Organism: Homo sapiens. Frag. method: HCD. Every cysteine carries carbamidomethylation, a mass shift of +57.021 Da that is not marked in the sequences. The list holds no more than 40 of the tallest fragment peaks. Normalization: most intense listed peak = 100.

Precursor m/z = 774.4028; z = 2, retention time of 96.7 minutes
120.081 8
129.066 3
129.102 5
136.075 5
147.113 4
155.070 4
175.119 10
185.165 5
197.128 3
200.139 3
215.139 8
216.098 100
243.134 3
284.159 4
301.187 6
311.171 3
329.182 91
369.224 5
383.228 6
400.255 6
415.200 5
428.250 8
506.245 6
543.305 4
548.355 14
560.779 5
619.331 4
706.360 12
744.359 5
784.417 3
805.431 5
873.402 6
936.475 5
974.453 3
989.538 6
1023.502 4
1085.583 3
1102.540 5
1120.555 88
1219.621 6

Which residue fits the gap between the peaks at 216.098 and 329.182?
The spacing comes out at 113.084. That corresponds to leucine or isoleucine (L/I), residue mass 113.084.

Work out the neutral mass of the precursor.
First m/z − 1.00728, then × 2: 1546.791 Da.

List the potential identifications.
{"TNLVPSMVSLEETK": "99%"}

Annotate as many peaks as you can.
216.098 b2; 329.182 b3; 1120.555 y10; 706.360 y6; 215.139 int. LE-28; 428.250 b4; 400.255 a4; 506.245 y4; 301.187 a3; 1219.621 y11; 415.200 int. VPSM; 129.102 y1-18; 1102.540 y10-18; 936.475 y8; 560.779 y10^2; 805.431 y7; 619.331 y5; 147.113 y1; 1023.502 y9; 284.159 int. VPS; 311.171 b3-18; 243.134 int. LE; 197.128 int. VP